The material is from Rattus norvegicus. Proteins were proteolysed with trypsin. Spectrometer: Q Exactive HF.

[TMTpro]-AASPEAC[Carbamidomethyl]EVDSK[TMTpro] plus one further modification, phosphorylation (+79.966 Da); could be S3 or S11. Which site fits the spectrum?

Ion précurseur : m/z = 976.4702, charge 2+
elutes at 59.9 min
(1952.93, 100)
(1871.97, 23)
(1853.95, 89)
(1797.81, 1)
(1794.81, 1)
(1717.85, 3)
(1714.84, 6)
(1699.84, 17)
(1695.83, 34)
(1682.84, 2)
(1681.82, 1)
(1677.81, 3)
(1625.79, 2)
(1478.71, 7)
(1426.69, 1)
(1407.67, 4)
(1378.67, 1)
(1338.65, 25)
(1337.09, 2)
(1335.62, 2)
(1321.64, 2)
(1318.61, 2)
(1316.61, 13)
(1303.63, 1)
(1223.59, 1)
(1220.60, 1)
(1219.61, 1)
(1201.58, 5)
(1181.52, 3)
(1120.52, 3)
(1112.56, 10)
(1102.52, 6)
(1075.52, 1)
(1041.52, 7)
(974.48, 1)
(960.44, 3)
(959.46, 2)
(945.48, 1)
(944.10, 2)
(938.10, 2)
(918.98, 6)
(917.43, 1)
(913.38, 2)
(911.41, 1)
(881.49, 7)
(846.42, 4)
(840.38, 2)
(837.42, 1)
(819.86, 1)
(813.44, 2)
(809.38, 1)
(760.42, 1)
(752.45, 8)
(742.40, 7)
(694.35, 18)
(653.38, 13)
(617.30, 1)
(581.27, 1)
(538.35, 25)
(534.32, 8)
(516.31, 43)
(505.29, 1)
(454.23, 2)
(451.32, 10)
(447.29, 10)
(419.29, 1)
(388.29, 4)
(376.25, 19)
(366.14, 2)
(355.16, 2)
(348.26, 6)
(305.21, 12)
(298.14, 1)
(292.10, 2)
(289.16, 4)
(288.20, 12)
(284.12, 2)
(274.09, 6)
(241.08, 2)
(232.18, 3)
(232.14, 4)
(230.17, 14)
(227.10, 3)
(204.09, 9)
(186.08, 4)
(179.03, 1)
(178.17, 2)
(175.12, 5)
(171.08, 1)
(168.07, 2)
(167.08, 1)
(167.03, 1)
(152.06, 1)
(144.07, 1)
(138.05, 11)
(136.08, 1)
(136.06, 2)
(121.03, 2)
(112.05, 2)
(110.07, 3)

Placement on S3 fits y2 at 538.35, y3 at 653.38 and y9 at 1338.65; placement on S11 does not. The modified residue is S3: [TMTpro]-AAS[Phospho]PEAC[Carbamidomethyl]EVDSK[TMTpro].

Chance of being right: 99%
Peak identities:
* 516.31 = b3-H3PO4
* 538.35 = y2
* 1338.65 = y9
* 376.25 = b1
* 653.38 = y3
* 1316.61 = b10-H3PO4
* 305.21 = tag ion
* 447.29 = b2
* 1112.56 = y7
* 451.32 = y1
* 752.45 = y4
* 1041.52 = y6
* 742.40 = b5-H3PO4
* 881.49 = y5
* 1478.71 = y11-H3PO4
* 1102.52 = b8-H3PO4
* 348.26 = a1
* 1201.58 = b9-H3PO4
* 1407.67 = y10-H3PO4
* 813.44 = b6-H3PO4
* 840.38 = b5
* 911.41 = b6
* 1223.59 = y8-H2O
* 298.14 = int. PEA
* 419.29 = a2